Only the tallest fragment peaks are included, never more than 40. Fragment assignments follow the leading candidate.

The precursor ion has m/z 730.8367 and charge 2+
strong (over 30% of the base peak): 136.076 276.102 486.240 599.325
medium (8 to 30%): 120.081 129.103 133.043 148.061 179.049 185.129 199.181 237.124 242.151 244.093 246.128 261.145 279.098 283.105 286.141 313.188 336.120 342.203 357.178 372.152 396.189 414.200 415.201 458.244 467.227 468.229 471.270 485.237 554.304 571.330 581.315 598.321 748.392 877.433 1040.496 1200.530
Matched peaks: 148.061 y1+, 261.145 y2+, 748.392 b6+, 877.433 b7+, 1040.496 b8+, 1200.530 b9+, 133.043 imm C(cam), 136.076 imm Y
Likeliest peptide: KLDDYIEYC[+57.0215]LE (almost certain)
Modified residues: carbamidomethylation on C9
Calculated mass: 1459.6541 Da
Taxon: Nematostella vectensis
Measured neutral mass: 1459.659 Da
Order not fixed by the main ion series: K1-I6

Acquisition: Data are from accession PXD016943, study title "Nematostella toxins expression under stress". The biological source of the sample is Nematostella vectensis. Experimental condition: material: whole polyps (3 females pooled); strain: North Carolina population; treatment: control (20 °C, normal conditions). Digest: trypsin. Fragmentation: HCD; instrument: Q Exactive.